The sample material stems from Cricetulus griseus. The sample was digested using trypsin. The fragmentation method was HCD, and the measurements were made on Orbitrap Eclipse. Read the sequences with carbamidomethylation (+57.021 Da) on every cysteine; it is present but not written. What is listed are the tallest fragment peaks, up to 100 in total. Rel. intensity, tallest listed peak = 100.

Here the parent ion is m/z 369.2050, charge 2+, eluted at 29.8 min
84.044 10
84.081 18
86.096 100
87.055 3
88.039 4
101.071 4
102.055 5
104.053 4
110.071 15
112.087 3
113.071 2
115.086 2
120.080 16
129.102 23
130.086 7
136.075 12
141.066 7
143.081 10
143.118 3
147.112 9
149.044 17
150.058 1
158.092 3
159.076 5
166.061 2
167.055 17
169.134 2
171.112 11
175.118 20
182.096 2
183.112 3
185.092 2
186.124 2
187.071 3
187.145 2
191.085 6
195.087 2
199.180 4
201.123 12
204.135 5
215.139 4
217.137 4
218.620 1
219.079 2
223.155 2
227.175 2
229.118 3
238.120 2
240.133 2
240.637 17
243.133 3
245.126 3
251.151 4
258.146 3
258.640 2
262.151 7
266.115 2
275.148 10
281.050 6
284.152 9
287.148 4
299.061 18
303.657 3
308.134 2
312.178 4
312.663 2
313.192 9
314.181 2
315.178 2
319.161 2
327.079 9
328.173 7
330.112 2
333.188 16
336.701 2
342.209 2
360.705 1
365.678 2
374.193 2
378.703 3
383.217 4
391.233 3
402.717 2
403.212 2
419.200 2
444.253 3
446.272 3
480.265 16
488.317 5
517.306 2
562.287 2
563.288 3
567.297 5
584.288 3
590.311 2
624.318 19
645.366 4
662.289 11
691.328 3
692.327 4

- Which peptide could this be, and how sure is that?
  - LGSPAHR | 98%

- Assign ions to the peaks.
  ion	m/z
imm(L/I)	86.096
imm(H)	110.071
imm(R-NH3)	112.087
a2	143.118
y1-NH3	158.092
b2	171.112
y1	175.118
b3-H2O	240.133
y4²⁺	240.637
b3	258.146
y5-H2O²⁺	275.148
y5²⁺	284.152
y6-H2O²⁺	303.657
y2	312.178
y6²⁺	312.663
y3	383.217
y4	480.265
b6	563.288
y5	567.297
y6	624.318